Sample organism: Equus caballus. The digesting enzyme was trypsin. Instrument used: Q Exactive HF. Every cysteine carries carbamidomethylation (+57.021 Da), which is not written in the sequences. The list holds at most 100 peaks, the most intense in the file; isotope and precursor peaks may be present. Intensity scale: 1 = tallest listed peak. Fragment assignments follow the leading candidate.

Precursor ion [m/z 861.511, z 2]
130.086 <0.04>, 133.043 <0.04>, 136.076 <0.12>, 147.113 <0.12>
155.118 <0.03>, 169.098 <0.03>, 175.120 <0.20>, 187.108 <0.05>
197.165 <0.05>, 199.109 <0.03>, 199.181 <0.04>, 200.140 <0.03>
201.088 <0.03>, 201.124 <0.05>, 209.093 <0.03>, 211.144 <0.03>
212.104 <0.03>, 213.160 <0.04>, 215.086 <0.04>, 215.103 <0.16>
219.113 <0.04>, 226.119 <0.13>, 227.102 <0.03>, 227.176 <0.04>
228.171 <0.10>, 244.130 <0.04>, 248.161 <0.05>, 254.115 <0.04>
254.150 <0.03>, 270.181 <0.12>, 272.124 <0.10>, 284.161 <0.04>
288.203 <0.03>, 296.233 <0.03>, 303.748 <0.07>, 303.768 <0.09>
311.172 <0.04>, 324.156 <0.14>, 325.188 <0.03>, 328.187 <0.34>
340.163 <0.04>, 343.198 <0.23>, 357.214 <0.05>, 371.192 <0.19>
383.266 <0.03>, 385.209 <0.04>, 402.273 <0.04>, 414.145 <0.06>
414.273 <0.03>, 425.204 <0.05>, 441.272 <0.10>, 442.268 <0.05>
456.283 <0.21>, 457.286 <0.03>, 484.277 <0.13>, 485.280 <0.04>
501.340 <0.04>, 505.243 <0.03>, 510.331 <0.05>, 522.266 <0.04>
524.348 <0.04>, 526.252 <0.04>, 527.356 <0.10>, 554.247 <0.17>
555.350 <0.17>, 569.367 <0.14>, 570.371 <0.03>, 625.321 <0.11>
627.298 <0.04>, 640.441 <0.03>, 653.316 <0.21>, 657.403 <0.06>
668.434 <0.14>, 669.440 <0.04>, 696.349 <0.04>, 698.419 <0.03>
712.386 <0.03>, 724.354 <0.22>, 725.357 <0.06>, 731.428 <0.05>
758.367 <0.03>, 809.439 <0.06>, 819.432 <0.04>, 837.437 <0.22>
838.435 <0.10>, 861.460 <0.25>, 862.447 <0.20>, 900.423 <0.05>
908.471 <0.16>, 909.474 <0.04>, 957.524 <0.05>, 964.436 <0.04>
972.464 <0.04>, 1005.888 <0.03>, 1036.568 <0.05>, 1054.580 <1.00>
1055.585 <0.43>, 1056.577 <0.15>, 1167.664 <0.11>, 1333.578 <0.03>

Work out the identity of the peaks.
130.09 y1-NH3 | 147.11 y1 | 200.14 y2-H2O | 201.12 y2-NH3 | 211.14 b2-NH3 | 228.17 b2 | 324.16 int(PPE) | 325.19 b3-H2O | 328.19 int(DVL) | 343.20 b3 | 402.27 y4 | 414.27 a4 | 425.20 int(PPET) | 441.27 int(DVLL) | 442.27 b4 | 456.28 int(KDVL) | 457.29 int(KDVL) iso1 | 501.34 y5 | 527.36 a5 | 554.25 int(PPETE) | 555.35 b5 | 627.30 int(PETEVA) | 640.44 a6 | 653.32 int(PPETEV) | 668.43 b6 | 669.44 b6 iso1 | 731.43 y7 | 957.52 y9 | 1036.57 y10-H2O | 1054.58 y10 | 1055.59 y10 iso1 | 1167.66 y11

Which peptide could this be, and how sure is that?
VKDVLLPPETEVALAK
Match confidence: confident, 99%
Also possible: none found

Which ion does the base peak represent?
Assignment for m/z 1054.580: y10, i.e. the last 10 residues (PPETEVALAK), charge 1+.